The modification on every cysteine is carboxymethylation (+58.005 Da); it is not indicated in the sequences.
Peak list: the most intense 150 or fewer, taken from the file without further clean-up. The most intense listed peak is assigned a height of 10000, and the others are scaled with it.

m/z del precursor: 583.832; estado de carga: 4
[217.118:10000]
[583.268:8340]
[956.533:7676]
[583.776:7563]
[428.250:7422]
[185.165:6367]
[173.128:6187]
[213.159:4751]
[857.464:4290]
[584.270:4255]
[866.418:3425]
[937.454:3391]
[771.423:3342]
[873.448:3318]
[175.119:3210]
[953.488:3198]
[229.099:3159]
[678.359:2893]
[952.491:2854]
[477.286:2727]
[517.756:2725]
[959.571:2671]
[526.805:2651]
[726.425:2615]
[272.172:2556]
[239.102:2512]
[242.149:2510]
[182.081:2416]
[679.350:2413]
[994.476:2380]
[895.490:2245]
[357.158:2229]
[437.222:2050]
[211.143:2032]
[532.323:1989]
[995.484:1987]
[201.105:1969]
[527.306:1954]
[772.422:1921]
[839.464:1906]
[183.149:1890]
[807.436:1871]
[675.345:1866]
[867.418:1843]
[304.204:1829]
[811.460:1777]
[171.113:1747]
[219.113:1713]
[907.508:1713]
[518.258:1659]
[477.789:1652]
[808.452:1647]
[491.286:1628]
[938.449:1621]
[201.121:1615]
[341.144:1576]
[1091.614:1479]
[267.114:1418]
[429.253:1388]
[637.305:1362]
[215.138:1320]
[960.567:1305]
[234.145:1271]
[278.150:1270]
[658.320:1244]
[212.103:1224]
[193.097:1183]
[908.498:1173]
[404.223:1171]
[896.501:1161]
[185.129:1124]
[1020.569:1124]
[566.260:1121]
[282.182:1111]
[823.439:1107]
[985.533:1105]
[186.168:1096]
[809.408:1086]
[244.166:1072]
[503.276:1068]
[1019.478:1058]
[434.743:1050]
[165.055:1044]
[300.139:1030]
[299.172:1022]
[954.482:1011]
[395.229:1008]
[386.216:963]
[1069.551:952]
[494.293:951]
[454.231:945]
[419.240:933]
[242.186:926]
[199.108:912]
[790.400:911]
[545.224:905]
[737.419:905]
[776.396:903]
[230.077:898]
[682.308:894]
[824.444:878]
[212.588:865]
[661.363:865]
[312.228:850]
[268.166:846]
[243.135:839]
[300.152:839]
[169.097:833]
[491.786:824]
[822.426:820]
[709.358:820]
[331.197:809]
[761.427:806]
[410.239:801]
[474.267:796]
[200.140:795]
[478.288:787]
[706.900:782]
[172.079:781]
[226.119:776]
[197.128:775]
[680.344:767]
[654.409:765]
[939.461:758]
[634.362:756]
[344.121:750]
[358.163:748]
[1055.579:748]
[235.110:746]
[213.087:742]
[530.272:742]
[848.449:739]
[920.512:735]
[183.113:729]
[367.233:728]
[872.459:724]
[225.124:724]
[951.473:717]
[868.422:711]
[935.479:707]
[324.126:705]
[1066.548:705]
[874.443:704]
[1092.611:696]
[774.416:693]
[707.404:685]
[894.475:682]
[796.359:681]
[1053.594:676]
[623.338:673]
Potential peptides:
  IKLEGHELPNELPAHLLPPSK - fairly high
Chemical formula: C107H174N28O30 | Explained intensity: 14% | Species: Callithrix jacchus | Measured neutral mass: 2331.299 Da | Residues whose order the peaks leave open: I1-K2, L3-E7, P9-L12, P13-A14, H15-L17, S20-K21
Fragment ions:
y2+: 234.145
y3+: 331.197
y4+: 428.250
y9+: 959.571
y13++: 706.900
b2+: 242.186
b7+: 807.436
b7++: 404.223
b8+: 920.512
b14++: 771.423
y2-NH3+: 217.118
y4-H2O+: 410.239
b6-NH3+: 661.363
b7-NH3+: 790.400
y4+ 13C: 429.253
y13++ 13C: 707.404
y9+ 13C: 960.567

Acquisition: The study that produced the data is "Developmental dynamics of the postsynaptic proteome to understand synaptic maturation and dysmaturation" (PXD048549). Species in the dataset: Callithrix jacchus and Mus musculus. Recorded for this sample: health: normal; time: adult; extract: postsynaptic density fraction. Proteolytic enzyme: trypsin. Acquisition: HCD on Q Exactive HF-X.